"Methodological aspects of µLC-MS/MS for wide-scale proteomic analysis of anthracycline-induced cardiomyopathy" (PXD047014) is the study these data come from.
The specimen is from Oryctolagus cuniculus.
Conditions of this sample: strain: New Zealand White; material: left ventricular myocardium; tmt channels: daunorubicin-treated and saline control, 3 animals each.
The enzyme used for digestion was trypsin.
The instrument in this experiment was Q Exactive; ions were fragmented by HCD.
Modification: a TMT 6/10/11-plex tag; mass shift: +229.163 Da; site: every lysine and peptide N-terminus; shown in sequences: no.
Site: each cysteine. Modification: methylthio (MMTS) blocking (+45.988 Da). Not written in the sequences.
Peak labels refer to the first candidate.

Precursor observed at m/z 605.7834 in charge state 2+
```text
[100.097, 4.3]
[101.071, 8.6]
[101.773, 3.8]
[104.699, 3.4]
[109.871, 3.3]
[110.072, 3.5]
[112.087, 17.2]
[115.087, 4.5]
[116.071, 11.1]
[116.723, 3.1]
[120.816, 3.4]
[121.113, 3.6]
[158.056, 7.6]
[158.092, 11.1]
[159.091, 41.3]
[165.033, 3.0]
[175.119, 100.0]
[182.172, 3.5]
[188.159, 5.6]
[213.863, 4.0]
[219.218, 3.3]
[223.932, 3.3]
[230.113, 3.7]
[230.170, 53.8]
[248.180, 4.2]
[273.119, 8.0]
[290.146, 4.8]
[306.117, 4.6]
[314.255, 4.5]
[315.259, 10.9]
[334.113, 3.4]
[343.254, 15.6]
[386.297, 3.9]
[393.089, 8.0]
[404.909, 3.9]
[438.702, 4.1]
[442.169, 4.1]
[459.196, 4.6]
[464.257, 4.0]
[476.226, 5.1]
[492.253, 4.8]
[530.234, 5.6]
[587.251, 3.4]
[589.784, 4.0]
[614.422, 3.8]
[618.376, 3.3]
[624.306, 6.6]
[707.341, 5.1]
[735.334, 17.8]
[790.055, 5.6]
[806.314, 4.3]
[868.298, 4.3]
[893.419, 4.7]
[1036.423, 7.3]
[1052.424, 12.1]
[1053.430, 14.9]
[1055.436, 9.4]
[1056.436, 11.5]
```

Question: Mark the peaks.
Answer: 101.071 [imm Q], 112.087 [imm R-NH3], 158.092 [y1-NH3], 159.091 [imm W], 175.119 [y1], 230.170 [cleaved tag], 273.119 [y2-NH3], 290.146 [y2], 315.259 [a1], 343.254 [b1], 393.089 [int. CDQ], 459.196 [y3-NH3], 464.257 [a2], 476.226 [y3], 492.253 [b2], 587.251 [y4-NH3], 707.341 [a4], 735.334 [b4], 868.298 [y6]

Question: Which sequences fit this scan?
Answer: ICDQWDR - 95%

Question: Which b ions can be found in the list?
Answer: b1, b2 and b4.